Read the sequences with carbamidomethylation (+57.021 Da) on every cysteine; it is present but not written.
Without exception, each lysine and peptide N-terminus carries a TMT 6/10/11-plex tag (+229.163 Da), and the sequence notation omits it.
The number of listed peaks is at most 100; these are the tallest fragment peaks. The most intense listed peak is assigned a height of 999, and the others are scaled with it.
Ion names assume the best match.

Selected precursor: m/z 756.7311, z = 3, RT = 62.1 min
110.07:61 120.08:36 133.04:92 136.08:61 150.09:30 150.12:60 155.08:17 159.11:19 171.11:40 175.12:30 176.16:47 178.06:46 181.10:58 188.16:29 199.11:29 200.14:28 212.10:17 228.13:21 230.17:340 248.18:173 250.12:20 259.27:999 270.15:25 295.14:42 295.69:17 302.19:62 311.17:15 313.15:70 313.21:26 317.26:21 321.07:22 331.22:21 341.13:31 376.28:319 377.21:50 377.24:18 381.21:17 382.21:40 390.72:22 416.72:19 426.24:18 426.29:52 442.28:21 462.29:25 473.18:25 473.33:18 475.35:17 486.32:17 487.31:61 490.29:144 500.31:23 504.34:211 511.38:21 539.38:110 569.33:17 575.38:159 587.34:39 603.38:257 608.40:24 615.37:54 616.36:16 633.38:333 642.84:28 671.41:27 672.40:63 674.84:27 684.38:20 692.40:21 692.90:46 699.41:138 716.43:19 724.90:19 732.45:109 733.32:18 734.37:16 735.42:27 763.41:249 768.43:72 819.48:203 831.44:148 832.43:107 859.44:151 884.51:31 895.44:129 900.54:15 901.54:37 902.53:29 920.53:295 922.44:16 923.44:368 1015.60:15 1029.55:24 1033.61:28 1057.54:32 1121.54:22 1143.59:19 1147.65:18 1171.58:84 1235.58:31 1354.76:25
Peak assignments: 376.28 = y1 +K, 504.34 = y2 +Q, 633.38 = y3 +E, 732.45 = y4 +V, 819.48 = y5 +S, 920.53 = y6 +T, 1033.61 = y7 +I, 1147.65 = y8 +N, 377.21 = b1 +M(ox), 490.29 = b2 +L, 603.38 = b3 +I, 763.41 = b4 +C, 923.44 = b5 +C, 1121.54 = b7 +PT, 1235.58 = b8 +N, 486.32 = y2-H2O, 487.31 = y2-NH3, 615.37 = y3-H2O, 1015.60 = y7-H2O, 426.29 = b2-CH4SO, 539.38 = b3-CH4SO, 699.41 = b4-CH4SO, 859.44 = b5-CH4SO, 1057.54 = b7-CH4SO, 1171.58 = b8-CH4SO, 462.29 = a2, 575.38 = a3, 735.42 = a4, 895.44 = a5, 171.11 = int PT-CO, 181.10 = int PT-H2O, 199.11 = int PT, 200.14 = int NI-CO, 228.13 = int NI, 295.14 = int PTN-H2O, 313.15 = int PTN, 321.07 = int CC, 426.24 = int PTNI, 473.18 = int CPTN, 133.04 = imm C(cam), 230.17 = tag ion
Peptide: M(ox)LICCPTNITSVEQK (prob. 0.99)
PTMs: oxidation on M1
Calculated monoisotopic mass: 2267.1729 Da
Error: -0.6 ppm
Bonds covered: 13 of 14
Protein match: Cell shape-determining protein Mbl (mbl, P39751)
Taxon: Bacillus subtilis
Order not fixed by the main ion series: P6-T7

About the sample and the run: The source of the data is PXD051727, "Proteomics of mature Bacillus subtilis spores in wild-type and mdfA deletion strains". This sample is of Bacillus subtilis PY79 origin. Sample conditions: strain: PY79; material: mature spores; extract: high pH reversed-phase peptide fraction; fraction: 5. Peptides were generated by digestion with trypsin. Spectra were acquired on Orbitrap Fusion.